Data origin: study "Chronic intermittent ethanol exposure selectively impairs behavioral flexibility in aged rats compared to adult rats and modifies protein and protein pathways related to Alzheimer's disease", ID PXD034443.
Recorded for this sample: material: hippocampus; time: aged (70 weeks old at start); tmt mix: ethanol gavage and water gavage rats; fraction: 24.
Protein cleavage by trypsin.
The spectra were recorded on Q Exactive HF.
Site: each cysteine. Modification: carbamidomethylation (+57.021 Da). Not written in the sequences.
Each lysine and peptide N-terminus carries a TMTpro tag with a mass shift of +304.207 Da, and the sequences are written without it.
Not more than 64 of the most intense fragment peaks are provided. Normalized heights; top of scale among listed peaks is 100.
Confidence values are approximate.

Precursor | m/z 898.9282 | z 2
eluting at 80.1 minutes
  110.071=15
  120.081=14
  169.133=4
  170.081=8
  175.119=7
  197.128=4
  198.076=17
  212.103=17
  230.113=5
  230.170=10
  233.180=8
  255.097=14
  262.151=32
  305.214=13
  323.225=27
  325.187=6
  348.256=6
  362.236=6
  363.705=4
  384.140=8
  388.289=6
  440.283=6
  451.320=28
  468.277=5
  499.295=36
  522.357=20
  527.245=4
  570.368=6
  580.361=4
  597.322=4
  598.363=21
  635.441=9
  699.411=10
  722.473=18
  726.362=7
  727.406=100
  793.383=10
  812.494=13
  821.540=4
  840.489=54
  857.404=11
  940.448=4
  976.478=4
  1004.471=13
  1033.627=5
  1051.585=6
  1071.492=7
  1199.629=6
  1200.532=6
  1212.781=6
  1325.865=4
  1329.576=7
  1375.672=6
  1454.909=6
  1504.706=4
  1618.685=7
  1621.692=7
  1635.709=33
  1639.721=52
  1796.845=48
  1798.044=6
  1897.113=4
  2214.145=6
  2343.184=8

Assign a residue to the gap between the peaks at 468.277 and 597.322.
The peaks are 129.045 apart, matching glutamate (E) with residue mass 129.043.

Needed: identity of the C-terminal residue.
Arginine [R].

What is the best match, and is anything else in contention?
YEEMFPAFTDSR (secure)

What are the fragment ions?
imm F at 120.081 | y1+ at 175.119 | y2+ at 262.151 | intact tag at 305.214 | a1+ at 440.283 | b1+ at 468.277 | y9-H2O++ at 527.245 | b2+ at 597.322 | b3+ at 726.362 | y7+ at 793.383 | b4+ at 857.404 | y8+ at 940.448 | a5+ at 976.478 | b5+ at 1004.471 | y9+ at 1071.492 | y10+ at 1200.532 | y11+ at 1329.576 | precursor+ at 1796.845